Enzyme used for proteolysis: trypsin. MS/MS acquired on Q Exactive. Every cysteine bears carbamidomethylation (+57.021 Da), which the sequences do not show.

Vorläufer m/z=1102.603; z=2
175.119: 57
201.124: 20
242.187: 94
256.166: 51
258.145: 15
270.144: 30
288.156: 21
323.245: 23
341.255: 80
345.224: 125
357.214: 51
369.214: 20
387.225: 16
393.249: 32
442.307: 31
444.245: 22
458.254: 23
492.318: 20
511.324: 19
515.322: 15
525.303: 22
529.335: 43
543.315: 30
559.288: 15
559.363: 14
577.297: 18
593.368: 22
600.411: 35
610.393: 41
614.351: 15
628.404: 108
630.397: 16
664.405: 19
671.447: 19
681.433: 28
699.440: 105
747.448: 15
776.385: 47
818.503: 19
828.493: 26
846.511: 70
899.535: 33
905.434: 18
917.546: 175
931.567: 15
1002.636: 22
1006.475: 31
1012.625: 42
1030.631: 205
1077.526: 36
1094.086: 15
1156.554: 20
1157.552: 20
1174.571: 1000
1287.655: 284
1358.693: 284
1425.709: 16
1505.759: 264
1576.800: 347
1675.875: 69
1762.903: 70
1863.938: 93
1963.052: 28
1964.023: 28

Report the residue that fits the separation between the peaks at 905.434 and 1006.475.
The spacing of 101.041 matches threonine (T), whose residue mass is 101.048.

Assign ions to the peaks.
175.119	y(1)
345.224	y(3)
776.385	y(7)
905.434	y(8)
1006.475	y(9)
1077.526	y(10)
1174.571	y(11)
1287.655	y(12)
1358.693	y(13)
1505.759	y(14)
1576.800	y(15)
1675.875	y(16)
1762.903	y(17)
1863.938	y(18)
242.187	b(2)
341.255	b(3)
442.307	b(4)
529.335	b(5)
628.404	b(6)
699.440	b(7)
846.511	b(8)
917.546	b(9)
1030.631	b(10)
1156.554	y(11)-18
1157.552	y(11)-17
323.245	b(3)-18
511.324	b(5)-18
610.393	b(6)-18
681.433	b(7)-18
828.493	b(8)-18
899.535	b(9)-18
1012.625	b(10)-18
600.411	a(6)
671.447	a(7)
1002.636	a(10)
1094.086	prec-17(2+)
201.124	internal VT
258.145	internal SVA
270.144	internal PAT
288.156	internal VTS
387.225	internal VTSV

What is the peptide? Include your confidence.
LKVTSVAFALPATESTQDAVR 99%

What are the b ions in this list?
b2, b3, b4, b5, b6, b7, b8, b9 and b10.